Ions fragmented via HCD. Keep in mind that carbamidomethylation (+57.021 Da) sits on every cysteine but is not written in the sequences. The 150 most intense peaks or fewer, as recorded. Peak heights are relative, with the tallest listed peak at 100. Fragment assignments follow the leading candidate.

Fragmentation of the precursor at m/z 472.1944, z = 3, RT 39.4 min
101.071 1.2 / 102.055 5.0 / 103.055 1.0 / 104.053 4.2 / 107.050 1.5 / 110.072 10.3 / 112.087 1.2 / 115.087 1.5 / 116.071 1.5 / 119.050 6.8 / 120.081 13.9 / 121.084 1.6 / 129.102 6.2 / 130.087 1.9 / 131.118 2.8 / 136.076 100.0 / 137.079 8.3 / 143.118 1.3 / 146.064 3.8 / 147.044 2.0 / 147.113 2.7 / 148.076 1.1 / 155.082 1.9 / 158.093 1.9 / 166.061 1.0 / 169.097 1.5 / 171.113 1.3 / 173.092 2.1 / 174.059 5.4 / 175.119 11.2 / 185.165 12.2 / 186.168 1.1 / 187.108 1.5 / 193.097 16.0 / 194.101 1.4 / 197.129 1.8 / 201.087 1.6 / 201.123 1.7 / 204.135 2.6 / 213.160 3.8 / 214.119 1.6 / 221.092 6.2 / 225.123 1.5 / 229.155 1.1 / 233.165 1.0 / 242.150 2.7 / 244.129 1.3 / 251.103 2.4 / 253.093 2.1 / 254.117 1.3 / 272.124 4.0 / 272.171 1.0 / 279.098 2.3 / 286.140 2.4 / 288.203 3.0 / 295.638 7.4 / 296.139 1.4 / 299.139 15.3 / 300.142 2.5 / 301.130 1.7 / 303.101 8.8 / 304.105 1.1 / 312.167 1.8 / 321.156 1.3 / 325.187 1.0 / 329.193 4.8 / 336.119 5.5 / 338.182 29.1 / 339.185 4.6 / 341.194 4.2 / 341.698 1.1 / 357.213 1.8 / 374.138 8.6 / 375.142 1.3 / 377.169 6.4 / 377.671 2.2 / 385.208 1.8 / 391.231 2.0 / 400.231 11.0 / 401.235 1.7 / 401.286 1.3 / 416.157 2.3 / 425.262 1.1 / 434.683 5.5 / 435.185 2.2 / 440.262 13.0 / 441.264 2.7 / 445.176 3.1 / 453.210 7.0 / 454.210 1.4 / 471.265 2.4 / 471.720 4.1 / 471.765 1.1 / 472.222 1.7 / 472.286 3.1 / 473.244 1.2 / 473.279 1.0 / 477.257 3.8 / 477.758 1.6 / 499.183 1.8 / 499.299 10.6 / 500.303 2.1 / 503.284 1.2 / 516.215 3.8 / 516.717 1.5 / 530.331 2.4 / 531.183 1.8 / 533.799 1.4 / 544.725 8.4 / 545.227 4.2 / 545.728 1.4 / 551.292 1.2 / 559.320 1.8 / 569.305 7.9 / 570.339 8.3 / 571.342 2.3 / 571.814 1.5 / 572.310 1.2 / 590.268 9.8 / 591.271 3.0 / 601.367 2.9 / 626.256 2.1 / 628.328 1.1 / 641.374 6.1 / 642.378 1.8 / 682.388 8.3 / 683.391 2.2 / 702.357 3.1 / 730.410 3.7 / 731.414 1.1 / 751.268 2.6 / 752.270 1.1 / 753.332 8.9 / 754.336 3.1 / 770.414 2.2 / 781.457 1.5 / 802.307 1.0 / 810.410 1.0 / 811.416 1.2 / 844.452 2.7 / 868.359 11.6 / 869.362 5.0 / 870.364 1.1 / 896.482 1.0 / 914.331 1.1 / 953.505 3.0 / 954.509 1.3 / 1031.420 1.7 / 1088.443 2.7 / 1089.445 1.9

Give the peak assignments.
175.119: y1
338.182: y2
453.210: y3
590.268: y4
295.638: y4^2+
753.332: y5
377.169: y5^2+
868.359: y6
434.683: y6^2+
1031.420: y7
516.215: y7^2+
1088.443: y8
544.725: y8^2+
626.256: y9^2+
158.093: y1-NH3
321.156: y2-NH3
299.139: a2
193.097: int(YG-CO)
221.092: int(YG)
251.103: int(YD-CO)
253.093: int(HN(+0.98))
279.098: int(YD)
301.130: int(YH)
336.119: int(GYD)
416.157: int(DYH)
499.183: int(YGYD)
531.183: int(DYHN(+0.98))
110.072: imm(H)
112.087: imm(R-NH3)
136.076: imm(Y)
137.079: imm(Y) isotope
194.101: int(YG-CO) isotope
296.139: y4^2+ isotope
300.142: a2 isotope
339.185: y2 isotope
377.671: y5^2+ isotope
435.185: y6^2+ isotope
454.210: y3 isotope
516.717: y7^2+ isotope
545.227: y8^2+ isotope
545.728: y8^2+ 2nd isotope
591.271: y4 isotope
754.336: y5 isotope
869.362: y6 isotope
870.364: y6 2nd isotope
1089.445: y8 isotope

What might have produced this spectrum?
YYGYDYHN(+0.98)YR (prob. 0.99)

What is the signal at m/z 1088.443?
At m/z 1088.443: y8, corresponding to the last 8 residues (GYDYHNYR), charge 1+.

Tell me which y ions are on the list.
y1, y2, y3, y4, y5, y6, y7, y8 and y9.